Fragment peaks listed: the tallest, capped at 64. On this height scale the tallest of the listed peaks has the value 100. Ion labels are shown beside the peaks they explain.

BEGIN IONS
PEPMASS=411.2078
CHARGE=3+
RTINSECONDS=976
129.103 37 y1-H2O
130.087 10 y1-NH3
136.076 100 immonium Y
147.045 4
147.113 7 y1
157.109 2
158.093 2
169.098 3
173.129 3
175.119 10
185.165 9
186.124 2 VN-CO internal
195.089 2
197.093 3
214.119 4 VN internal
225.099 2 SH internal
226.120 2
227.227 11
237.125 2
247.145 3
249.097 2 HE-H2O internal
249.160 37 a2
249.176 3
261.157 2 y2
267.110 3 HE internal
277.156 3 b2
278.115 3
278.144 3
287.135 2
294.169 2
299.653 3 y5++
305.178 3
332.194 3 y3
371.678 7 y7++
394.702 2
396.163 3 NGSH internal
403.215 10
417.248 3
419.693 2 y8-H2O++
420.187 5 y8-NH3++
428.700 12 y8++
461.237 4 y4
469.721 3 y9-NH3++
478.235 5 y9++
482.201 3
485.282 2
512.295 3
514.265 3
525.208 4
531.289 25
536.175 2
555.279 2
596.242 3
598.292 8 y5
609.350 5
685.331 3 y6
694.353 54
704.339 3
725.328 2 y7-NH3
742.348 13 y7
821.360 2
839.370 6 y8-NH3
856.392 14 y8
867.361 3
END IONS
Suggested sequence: YIVNGSHEANK 0.99
Mods: none; Formula: C53H82N16O18; Calculated mass: 1230.5993 Da; Mass error: +1.8 ppm; Intensity explained: 60%; Cleavages seen: 9 of 10

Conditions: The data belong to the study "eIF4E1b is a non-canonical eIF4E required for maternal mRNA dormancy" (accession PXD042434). organism=Danio rerio. Digestion was done with trypsin. Method used for fragmentation: HCD.